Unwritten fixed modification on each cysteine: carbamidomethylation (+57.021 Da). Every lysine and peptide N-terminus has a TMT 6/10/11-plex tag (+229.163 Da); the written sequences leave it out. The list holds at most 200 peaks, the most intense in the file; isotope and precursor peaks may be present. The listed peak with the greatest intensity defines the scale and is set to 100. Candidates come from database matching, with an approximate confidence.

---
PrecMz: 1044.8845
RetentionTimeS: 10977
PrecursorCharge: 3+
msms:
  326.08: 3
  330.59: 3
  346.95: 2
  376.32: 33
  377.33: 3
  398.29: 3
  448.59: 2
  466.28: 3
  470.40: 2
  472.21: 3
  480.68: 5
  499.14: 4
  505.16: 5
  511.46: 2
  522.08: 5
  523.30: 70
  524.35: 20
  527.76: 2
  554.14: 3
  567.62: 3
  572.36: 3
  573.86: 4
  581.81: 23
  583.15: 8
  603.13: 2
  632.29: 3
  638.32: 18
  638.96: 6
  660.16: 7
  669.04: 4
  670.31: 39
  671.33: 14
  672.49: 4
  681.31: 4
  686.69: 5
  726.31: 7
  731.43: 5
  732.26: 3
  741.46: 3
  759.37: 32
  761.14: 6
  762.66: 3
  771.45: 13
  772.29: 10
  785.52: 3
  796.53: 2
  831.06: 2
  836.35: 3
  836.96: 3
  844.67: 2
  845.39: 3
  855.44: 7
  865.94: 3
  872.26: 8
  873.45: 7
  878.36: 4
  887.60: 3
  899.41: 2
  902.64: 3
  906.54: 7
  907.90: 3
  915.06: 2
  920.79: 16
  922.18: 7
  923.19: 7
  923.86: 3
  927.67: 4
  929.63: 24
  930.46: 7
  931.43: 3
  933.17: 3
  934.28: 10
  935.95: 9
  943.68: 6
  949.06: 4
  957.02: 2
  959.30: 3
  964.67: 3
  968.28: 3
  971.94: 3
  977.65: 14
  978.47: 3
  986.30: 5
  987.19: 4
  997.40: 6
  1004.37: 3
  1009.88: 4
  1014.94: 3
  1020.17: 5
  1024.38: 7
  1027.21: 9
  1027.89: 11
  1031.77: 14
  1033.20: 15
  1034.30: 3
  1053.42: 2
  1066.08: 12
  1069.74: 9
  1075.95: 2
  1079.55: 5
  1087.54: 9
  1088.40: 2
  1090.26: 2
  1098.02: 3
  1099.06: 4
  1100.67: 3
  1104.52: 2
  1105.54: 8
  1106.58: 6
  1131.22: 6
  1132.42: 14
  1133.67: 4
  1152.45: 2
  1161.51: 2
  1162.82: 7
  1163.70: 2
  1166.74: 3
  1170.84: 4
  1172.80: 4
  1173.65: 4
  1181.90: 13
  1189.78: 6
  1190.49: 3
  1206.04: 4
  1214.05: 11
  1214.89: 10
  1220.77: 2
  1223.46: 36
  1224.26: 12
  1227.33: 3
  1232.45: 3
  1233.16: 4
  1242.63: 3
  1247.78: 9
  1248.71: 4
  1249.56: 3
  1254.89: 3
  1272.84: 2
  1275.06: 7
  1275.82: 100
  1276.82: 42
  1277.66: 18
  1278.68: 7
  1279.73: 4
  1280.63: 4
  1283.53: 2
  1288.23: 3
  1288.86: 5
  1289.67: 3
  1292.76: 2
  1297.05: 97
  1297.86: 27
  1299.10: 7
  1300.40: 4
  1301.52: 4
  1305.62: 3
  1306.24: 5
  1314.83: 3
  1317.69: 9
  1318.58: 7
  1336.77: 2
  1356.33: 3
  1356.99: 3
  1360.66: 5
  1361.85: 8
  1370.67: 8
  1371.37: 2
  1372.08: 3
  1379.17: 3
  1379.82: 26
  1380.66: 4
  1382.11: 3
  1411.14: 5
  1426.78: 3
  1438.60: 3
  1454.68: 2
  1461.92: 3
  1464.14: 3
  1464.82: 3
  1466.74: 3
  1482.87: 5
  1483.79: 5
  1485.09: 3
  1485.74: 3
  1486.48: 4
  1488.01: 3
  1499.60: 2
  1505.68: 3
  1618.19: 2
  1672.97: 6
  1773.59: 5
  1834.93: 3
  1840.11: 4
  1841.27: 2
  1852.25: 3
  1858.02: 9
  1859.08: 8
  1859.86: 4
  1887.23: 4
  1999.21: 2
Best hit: GANTSVFAQGIPIDATLDEMTTFFK - very strong, 99%
Modified residues: only the fixed ones; Molecular formula: C136[13C]8H224N30[15N]2O43S; Error: +2.0 ppm; Backbone bonds with an ion: 14 of 24; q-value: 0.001; From protein: Transcription elongation factor (PAPYR_3573, A0ABQ8ULX8); Residues: 89-113; Neutral mass: 3131.632 Da; Residues whose order the peaks leave open: G1-N3, T4-V6, A8-Q9, P12-I13, D14-T16, E19-T21
Annotated peaks: b11 1275.82, b23-H2O(2+) 1297.05, y2 523.30, b11 iso1 1276.82, y3 670.31, b22-H2O(2+) 1223.46, y1 376.32, b6 759.37, y14(2+) 929.63, b10(2+) 581.81, y2 iso1 524.35, b11(2+) 638.32, y14-H2O(2+) or y14-NH3(2+) 920.79, y7 1132.42, y3 iso1 671.33, y4 771.45, b21(2+) 1181.90, y17-H2O(2+) 1069.74, y14 1858.02, b9-H2O 1087.54, y8 1247.78, b9 1105.54, y14 iso1 1859.08, b7 906.54, b9 iso1 1106.58, y9 1360.66, y8 iso1 1248.71, y1 iso1 377.33, b3 472.21, b13 1485.74, b9-H2O iso1 1088.40

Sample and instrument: The sample derives from Paratrimastix pyriformis. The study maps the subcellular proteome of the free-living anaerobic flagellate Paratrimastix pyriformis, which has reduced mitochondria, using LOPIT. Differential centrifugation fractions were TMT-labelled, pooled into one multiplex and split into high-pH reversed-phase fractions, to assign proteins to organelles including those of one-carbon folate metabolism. Conditions of this sample: material: cells; tmt channels: differential centrifugation subcellular fractions (LOPIT). Digestion of the proteins employed trypsin. The peptide ions were fragmented by CID; the mass spectrometer was Orbitrap Fusion. MS2 resolution: low (0.5 m/z tolerance).